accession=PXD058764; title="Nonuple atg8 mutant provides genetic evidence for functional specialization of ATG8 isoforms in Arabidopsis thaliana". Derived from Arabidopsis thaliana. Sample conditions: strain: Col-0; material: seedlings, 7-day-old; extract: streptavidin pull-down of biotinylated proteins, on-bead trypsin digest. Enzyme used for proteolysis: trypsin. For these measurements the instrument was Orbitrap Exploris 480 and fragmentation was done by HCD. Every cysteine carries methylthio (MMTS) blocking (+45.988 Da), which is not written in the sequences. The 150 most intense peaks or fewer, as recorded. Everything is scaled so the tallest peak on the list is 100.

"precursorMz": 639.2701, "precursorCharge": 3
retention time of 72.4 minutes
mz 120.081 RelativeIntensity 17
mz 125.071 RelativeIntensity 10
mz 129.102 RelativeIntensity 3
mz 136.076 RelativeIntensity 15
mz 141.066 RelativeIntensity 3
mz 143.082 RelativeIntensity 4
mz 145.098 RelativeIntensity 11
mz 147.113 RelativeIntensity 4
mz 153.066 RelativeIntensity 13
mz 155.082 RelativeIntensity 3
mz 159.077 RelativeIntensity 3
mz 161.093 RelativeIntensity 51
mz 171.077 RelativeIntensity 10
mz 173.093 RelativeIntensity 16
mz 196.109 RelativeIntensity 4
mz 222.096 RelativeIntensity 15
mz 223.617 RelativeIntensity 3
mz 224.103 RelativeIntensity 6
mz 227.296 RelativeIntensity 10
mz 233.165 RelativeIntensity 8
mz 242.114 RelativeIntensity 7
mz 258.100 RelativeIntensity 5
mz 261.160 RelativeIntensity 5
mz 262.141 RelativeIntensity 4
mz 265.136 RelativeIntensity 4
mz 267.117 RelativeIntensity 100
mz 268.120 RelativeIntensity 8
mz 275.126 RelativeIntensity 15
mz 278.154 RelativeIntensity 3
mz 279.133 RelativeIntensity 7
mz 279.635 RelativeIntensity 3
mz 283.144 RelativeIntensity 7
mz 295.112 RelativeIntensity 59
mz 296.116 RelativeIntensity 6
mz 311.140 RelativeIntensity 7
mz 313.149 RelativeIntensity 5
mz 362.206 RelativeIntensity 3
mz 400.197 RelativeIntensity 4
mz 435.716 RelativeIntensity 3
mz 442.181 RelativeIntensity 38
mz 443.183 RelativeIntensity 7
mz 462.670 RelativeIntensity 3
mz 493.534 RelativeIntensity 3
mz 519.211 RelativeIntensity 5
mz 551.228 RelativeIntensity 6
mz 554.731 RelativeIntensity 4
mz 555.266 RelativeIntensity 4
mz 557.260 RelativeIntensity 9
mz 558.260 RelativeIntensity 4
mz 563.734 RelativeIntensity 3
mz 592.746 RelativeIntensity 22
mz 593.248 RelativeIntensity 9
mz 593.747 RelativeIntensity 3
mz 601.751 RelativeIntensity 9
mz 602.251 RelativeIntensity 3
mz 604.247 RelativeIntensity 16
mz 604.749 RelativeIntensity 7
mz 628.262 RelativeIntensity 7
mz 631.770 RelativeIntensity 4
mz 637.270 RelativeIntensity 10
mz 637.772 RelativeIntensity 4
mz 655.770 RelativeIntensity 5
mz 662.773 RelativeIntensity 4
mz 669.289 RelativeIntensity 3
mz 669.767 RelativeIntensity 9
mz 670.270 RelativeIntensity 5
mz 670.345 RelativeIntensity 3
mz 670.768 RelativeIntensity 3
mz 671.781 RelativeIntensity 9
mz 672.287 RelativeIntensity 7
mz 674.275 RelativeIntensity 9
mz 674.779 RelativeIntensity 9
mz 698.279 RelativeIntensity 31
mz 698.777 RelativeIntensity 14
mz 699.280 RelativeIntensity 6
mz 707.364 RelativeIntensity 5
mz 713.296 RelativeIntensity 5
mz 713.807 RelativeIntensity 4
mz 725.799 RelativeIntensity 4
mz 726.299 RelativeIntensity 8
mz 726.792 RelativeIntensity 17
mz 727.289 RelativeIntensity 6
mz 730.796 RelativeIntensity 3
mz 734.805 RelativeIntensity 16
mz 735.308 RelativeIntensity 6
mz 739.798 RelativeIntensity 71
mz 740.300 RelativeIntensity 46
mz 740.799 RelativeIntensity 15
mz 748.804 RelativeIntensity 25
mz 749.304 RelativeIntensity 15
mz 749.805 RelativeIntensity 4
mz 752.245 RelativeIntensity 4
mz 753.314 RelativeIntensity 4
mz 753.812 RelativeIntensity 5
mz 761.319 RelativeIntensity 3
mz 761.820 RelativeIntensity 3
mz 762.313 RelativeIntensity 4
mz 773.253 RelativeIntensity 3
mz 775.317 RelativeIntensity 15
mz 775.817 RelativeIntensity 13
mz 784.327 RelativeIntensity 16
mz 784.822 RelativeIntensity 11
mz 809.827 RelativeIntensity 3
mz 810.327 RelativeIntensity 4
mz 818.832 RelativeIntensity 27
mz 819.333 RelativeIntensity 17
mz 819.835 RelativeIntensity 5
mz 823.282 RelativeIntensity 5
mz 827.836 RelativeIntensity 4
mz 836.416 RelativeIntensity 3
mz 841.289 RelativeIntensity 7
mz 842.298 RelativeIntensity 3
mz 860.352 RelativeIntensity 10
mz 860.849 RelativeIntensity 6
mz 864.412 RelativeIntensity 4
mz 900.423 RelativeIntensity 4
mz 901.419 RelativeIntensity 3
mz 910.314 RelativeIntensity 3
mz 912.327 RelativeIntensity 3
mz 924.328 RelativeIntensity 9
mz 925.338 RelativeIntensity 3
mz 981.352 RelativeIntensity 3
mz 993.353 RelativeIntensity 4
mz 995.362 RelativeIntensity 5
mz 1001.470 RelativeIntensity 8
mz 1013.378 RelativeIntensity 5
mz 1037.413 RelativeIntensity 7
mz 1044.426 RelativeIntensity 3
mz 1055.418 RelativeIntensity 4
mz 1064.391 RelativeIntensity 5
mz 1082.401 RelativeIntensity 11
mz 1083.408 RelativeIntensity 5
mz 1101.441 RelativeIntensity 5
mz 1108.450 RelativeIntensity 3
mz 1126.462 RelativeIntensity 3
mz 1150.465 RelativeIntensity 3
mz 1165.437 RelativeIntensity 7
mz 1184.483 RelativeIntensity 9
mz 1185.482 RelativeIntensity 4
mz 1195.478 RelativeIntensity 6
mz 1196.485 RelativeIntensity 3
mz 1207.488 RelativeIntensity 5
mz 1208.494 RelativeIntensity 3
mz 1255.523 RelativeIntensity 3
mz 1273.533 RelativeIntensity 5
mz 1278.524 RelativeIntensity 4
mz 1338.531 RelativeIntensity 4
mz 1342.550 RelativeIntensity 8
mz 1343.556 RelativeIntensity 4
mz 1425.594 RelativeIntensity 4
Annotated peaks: 120.08 is immonium F, 136.08 is immonium Y, 141.07 is internal-GT-H2O, 143.08 is y2-H2O, 145.10 is internal-TA-CO, 155.08 is internal-TA-H2O, 159.08 is internal-GT, 161.09 is y2, 173.09 is internal-TA, 233.17 is internal-FL-CO, 261.16 is internal-FL, 262.14 is y3, 267.12 is a2, 268.12 is a2 isotope, 275.13 is internal-HH, 283.14 is internal-YF-CO, 295.11 is b2, 296.12 is b2 isotope, 311.14 is internal-YF, 362.21 is internal-FLT, 442.18 is b3, 443.18 is b3 isotope, 555.27 is b4, 604.25 is b10++, 604.75 is b10++ isotope, 669.77 is b11++, 670.27 is b11++ isotope, 670.77 is b11++ 2nd isotope, 698.28 is b12++, 698.78 is b12++ isotope, 699.28 is b12++ 2nd isotope, 739.80 is b13-H2O++, 740.30 is b13-H2O++ isotope, 740.80 is b13-H2O++ 2nd isotope, 748.80 is b13++, 749.30 is b13++ isotope, 749.81 is b13++ 2nd isotope, 775.32 is b14-H2O++, 775.82 is b14-H2O++ isotope, 784.33 is b14++, 784.82 is b14++ isotope, 818.83 is b15-H2O++, 819.33 is b15-H2O++ isotope, 819.84 is b15-H2O++ 2nd isotope, 827.84 is b15++, 836.42 is a7, 864.41 is b7, 1001.47 is b8, 1150.47 is b9, 1207.49 is b10, 1208.49 is b10 isotope, 1338.53 is b11
Candidates: {"MYFLTAHHCGMGTASTAA": 0.99}
Modified residues: only the fixed ones | Calculated monoisotopic mass: 1914.7885 Da | Error: -0.0 ppm | Backbone bonds with an ion: 13 of 17 | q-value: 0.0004 | Source protein: Protease 1 (P15636) | Location: 255-272 | Taxon: Achromobacter lyticus | Measured neutral mass: 1914.788 Da | Peptide ends: one end was not made by the enzyme | Order not fixed by the main ion series: M1-Y2, T5-H7